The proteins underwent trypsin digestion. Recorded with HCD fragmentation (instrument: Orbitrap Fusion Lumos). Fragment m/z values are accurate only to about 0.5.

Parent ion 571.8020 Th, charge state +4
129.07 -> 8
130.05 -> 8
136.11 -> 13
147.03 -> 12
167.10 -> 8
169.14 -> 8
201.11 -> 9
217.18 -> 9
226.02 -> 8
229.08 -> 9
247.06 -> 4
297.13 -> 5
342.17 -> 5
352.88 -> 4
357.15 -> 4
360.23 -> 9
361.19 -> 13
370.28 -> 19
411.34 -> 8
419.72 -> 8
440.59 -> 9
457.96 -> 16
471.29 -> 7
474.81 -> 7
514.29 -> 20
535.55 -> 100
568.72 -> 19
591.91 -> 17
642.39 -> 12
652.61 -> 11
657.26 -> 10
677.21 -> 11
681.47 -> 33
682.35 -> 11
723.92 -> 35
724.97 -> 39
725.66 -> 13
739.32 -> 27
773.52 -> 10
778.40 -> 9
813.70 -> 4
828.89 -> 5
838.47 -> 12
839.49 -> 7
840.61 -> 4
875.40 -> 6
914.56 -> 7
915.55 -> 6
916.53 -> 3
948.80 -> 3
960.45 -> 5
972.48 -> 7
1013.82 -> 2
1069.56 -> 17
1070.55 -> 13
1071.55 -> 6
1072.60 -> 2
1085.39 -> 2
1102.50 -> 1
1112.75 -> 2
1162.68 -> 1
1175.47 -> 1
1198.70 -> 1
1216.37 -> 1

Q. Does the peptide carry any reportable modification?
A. Negative.

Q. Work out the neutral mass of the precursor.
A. Result 2283.179 Da; calc: (m/z − 1.00728) × 4.

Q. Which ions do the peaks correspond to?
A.
  129.07 y1-H2O
  130.05 y1-NH3
  136.11 immonium Y
  147.03 y1
  217.18 y2-NH3
  247.06 y4²⁺
  370.28 b7²⁺
  419.72 b8²⁺
  514.29 b5
  535.55 y9²⁺
  591.91 y10²⁺
  642.39 y11²⁺
  657.26 b12²⁺
  723.92 y12²⁺
  739.32 b7
  773.52 y13²⁺
  778.40 y6
  838.47 b8
  839.49 b8 isotope
  875.40 y7
  960.45 b17²⁺
  972.48 y8
  1069.56 y9
  1070.55 y9 isotope
  1102.50 b10

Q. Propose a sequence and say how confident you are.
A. GRAQTPQVYTIPPPREQMSK, very high, 99%

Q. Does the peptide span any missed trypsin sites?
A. 2; cleavage was missed after R2 and R15.

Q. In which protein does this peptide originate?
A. Ig gamma-3 chain C region (P03987), residues 223 to 242; the same sequence is also encoded elsewhere (other genes: 1).

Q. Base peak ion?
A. Ion y9²⁺ is the peak at m/z 535.55: the last 9 residues (PPPREQMSK), charge 2+.

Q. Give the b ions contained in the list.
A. b5, b7, b8, b10, b12 and b17.